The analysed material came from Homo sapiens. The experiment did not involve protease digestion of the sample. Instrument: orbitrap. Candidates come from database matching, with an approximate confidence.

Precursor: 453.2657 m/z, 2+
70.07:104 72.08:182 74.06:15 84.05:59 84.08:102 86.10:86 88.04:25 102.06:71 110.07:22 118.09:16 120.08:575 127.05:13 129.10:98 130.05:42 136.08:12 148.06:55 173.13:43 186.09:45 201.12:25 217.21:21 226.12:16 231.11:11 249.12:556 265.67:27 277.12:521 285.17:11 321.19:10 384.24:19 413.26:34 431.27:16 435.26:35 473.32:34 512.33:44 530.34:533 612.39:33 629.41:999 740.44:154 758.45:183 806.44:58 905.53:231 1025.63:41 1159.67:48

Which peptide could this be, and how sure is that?
FEVGARKV (prob. 99%)

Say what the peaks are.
[(629.41, "y6"), (120.08, "F immonium"), (249.12, "a2"), (530.34, "y5"), (277.12, "b2"), (758.45, "y7"), (72.08, "V immonium"), (740.44, "y7-H2O"), (84.08, "K-NH3 immonium"), (102.06, "E immonium"), (84.05, "E-H2O immonium"), (413.26, "int GARK"), (473.32, "y4"), (612.39, "y6-NH3"), (265.67, "y5++"), (384.24, "int VGAR"), (118.09, "y1"), (285.17, "int GAR")]